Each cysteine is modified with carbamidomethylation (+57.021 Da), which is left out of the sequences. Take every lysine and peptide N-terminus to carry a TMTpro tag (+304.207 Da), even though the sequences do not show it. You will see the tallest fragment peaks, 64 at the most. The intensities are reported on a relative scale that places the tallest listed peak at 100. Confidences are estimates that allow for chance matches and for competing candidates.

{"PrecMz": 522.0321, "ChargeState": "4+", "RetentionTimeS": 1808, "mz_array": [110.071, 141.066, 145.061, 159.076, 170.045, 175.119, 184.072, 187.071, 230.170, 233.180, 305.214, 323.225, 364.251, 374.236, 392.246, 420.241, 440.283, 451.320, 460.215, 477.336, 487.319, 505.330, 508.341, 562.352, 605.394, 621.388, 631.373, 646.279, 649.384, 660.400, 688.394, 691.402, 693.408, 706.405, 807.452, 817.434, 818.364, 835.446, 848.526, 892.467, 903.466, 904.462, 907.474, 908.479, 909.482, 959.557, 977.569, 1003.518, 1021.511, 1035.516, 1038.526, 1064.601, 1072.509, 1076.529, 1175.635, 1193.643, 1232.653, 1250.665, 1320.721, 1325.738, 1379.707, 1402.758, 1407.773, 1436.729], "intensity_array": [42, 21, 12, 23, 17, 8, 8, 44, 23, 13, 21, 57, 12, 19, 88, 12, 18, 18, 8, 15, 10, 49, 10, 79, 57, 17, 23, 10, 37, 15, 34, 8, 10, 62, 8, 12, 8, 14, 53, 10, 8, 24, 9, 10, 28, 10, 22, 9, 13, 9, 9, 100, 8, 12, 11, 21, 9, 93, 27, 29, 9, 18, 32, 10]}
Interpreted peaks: 451.320 is y1 | 508.341 is y2 | 605.394 is y3 | 848.526 is y5 | 977.569 is y6 | 1064.601 is y7 | 1193.643 is y8 | 1250.665 is y9 | 1379.707 is y10 | 1436.729 is y11 | 392.246 is b1 | 505.330 is b2 | 562.352 is b3 | 649.384 is b4 | 706.405 is b5 | 835.446 is b6 | 892.467 is b7 | 1021.511 is b8 | 959.557 is y6-H2O | 1175.635 is y8-H2O | 1232.653 is y9-H2O | 487.319 is b2-H2O | 631.373 is b4-H2O | 688.394 is b5-H2O | 817.434 is b6-H2O | 364.251 is a1 | 477.336 is a2 | 621.388 is a4 | 807.452 is a6 | 145.061 is internal GS | 159.076 is internal GE-CO | 187.071 is internal GE | 460.215 is internal SESR | 305.214 is intact tag
Assignment: SLGSGEGESESRPGK - high
Modifications: only the fixed ones | Molecular formula: C74[13C]14H147N21[15N]4O32 | Calculated mass: 2084.0995 Da | Error: -0.1 ppm | Intensity explained: 66% | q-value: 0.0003 | Source protein: Regulator of G-protein signaling 14 (Rgs14, O08773) | Organism: Rattus norvegicus | Measured neutral mass: 2084.099 Da | Residues whose order the peaks leave open: S11-R12

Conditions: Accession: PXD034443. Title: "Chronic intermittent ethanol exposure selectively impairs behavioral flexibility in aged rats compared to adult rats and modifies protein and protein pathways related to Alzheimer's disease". The biological material was derived from Rattus norvegicus. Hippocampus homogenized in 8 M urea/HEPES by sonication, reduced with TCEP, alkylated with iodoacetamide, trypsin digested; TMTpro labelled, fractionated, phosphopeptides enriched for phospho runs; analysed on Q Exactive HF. Proteins were subjected to digestion with trypsin. For these measurements the instrument was Q Exactive HF.